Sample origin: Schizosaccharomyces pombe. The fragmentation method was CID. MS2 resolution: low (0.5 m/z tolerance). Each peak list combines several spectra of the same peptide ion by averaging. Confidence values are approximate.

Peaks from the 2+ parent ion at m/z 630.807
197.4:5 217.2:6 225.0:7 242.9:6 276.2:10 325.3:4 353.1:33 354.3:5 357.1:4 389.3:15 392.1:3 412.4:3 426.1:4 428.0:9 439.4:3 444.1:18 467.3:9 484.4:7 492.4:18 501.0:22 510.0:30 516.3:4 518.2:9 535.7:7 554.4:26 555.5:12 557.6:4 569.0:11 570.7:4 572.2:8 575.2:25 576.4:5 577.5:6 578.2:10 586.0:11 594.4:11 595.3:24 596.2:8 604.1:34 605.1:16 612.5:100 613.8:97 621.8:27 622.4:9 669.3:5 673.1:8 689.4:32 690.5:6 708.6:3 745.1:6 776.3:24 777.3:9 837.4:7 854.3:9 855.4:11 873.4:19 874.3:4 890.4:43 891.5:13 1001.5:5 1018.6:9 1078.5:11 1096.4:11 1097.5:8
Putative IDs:
- ELQNSNGELEK 0.99
PTMs: none
Calculated monoisotopic mass: 1259.5994 Da
Cleavages seen: 8 of 10
Protein's organism: Schizosaccharomyces pombe
Residues whose order the peaks leave open: E1-L2, E10-K11
Interpreted peaks:
225.0: b2-H2O
276.2: y2
353.1: b3-H2O
389.3: y3
467.3: b4-H2O
510.0: y9++
518.2: y4
572.2: b5
575.2: y5
621.8: parent-H2O++
669.3: b6-NH3
689.4: y6
690.5: y6 13C
776.3: y7
777.3: y7 13C
854.3: b8-H2O
855.4: b8-NH3
873.4: y8-NH3
874.3: y8-NH3 13C
890.4: y8
891.5: y8 13C
1001.5: y9-NH3
1018.6: y9
1096.4: b10-H2O